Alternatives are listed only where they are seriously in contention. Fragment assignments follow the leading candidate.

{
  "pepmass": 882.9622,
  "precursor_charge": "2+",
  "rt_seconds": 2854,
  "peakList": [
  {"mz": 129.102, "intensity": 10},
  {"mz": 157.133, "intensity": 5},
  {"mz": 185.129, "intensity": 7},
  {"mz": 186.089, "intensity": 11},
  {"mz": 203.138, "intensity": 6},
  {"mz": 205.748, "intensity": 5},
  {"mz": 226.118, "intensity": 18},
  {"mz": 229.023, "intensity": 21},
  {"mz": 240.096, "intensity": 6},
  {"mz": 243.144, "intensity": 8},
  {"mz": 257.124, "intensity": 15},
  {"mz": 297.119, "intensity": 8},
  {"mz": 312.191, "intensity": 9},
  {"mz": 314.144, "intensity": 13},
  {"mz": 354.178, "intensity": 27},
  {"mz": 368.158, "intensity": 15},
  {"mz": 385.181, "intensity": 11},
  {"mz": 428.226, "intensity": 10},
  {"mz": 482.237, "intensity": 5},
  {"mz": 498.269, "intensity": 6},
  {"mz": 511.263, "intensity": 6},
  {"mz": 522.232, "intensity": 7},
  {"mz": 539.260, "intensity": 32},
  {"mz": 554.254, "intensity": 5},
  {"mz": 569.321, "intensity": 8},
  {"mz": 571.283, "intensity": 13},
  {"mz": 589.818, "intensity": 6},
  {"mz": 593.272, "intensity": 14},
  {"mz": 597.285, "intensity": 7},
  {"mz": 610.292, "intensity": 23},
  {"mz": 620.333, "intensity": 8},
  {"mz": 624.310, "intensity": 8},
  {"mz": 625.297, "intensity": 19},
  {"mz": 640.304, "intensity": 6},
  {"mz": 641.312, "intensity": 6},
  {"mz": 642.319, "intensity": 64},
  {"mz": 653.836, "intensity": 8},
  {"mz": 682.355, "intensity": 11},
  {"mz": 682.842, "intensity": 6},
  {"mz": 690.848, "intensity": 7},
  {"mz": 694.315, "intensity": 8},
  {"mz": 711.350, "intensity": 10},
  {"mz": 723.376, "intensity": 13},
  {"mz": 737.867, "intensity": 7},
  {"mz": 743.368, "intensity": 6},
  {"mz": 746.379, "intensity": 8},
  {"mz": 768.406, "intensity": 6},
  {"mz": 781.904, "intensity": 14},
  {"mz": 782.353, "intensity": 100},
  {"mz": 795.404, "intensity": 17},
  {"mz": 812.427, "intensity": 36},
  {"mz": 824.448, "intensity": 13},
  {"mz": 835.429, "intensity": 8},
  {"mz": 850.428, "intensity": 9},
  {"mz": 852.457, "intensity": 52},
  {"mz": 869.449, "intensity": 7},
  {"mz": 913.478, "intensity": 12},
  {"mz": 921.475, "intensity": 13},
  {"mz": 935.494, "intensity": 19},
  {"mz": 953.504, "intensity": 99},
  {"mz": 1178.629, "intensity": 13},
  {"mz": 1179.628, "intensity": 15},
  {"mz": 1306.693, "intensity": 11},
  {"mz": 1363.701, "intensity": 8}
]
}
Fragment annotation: [(203.14, "y2 +LA"), (812.43, "y8"), (913.48, "y9 +T"), (571.28, "b5"), (642.32, "b6 +A"), (852.46, "b8 +PI"), (953.50, "b9 +T"), (1178.63, "b11 +PQ"), (589.82, "b11++"), (1306.69, "b12 +Q"), (653.84, "b12++"), (1363.70, "b13 +G"), (682.36, "b13++"), (746.38, "b14++ +Q"), (781.90, "b15++ +A"), (185.13, "y2-H2O"), (795.40, "y8-NH3"), (554.25, "b5-NH3"), (624.31, "b6-H2O"), (625.30, "b6-NH3"), (835.43, "b8-NH3"), (935.49, "b9-H2O"), (737.87, "b14-NH3++"), (186.09, "internal-QG"), (226.12, "internal-PQ"), (257.12, "internal-QQ"), (312.19, "internal-PIT"), (314.14, "internal-QGQ"), (354.18, "internal-PQQ"), (385.18, "internal-QGQA"), (539.26, "internal-PQQGQ"), (610.29, "internal-PQQGQA"), (1179.63, "b11 M+1")]
Sequence: KEQGQAPITPQQGQALA [99%]
Calculated mass: 1763.9166 Da
Protein: Rho-related GTP-binding protein RhoG (RHOG, P84095)
Protein positions: 130-146
Neutral mass: 1763.910 Da

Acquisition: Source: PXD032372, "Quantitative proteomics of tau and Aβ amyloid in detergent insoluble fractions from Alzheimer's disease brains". The sample was prepared from Homo sapiens. Sample details: material: frontal cortex; clinical group: Alzheimer's disease. Cleaved with Lys-N. How were the spectra acquired? On Orbitrap Eclipse, using HCD.